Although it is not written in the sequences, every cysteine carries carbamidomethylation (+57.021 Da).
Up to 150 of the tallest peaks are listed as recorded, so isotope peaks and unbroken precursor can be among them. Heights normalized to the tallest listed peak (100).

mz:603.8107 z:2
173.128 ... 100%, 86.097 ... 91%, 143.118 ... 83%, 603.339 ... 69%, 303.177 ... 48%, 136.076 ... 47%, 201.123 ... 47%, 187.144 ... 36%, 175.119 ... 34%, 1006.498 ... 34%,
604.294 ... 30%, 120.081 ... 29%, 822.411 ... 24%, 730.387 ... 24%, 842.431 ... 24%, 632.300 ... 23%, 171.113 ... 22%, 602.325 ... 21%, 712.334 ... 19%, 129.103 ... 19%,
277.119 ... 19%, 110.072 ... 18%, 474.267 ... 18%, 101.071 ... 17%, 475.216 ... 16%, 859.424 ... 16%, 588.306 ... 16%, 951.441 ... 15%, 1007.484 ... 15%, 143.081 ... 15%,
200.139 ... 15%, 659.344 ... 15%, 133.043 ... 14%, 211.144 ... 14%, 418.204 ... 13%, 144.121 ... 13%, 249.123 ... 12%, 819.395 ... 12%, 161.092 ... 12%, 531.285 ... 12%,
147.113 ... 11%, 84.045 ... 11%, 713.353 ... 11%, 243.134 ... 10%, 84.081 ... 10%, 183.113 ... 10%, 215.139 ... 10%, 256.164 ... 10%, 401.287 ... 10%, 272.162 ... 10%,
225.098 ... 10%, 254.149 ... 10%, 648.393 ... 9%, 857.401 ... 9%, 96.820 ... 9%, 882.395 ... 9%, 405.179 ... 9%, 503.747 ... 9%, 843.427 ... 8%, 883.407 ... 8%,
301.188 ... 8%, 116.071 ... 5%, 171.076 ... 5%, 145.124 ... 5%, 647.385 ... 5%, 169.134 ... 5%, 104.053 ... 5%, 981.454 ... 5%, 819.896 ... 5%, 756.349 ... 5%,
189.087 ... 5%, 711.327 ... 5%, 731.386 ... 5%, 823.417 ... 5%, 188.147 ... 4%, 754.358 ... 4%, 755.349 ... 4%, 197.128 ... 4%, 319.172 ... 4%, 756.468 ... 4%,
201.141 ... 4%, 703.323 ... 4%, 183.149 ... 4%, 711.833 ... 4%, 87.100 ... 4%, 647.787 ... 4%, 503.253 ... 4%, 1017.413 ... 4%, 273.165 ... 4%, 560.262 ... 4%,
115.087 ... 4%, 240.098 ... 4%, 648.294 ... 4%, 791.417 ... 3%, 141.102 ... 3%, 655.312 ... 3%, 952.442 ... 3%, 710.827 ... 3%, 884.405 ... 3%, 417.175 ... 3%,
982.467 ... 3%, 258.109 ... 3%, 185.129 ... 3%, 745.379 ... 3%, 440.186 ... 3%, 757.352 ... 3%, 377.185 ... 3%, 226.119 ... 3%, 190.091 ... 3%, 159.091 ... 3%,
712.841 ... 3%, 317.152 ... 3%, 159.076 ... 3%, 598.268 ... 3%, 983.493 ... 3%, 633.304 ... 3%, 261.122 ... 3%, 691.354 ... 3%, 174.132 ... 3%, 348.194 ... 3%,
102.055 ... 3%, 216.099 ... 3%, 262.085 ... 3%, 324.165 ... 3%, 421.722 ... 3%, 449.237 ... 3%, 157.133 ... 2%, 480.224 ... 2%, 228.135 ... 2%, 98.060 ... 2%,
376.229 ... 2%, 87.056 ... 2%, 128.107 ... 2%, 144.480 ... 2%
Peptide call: TVFEQAIDQR (99%)
Elemental formula: C52H83N15O18
Calculated mass: 1205.6041 Da
Share of listed intensity explained: 34%
Cleavages seen: 7 of 9
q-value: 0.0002
From protein: Protein SopA (sopA, P62557)
Residues: 347-356
Organism: Escherichia coli
Peak identities:
- 84.045: E-H2O immonium
- 86.097: L/I immonium
- 87.100: L/I immonium+i
- 101.071: Q immonium
- 102.055: E immonium
- 120.081: F immonium
- 173.128: a2
- 174.132: a2+i
- 175.119: y1
- 183.113: b2-H2O
- 201.123: b2
- 303.177: y2
- 348.194: b3
- 405.179: internal FEQ
- 418.204: y3
- 503.747: y8^2
- 531.285: y4
- 713.353: y6-NH3
- 730.387: y6
- 731.386: y6+i
- 859.424: y7
- 1006.498: y8

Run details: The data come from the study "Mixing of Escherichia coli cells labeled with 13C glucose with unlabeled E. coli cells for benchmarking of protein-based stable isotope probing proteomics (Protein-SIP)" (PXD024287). Taxonomy: Escherichia coli. The sample: strain: K-12; material: cell pellet; medium: M9 minimal medium with glucose. The digest was prepared with trypsin. The spectra come from Q Exactive Plus, and fragmentation was by HCD.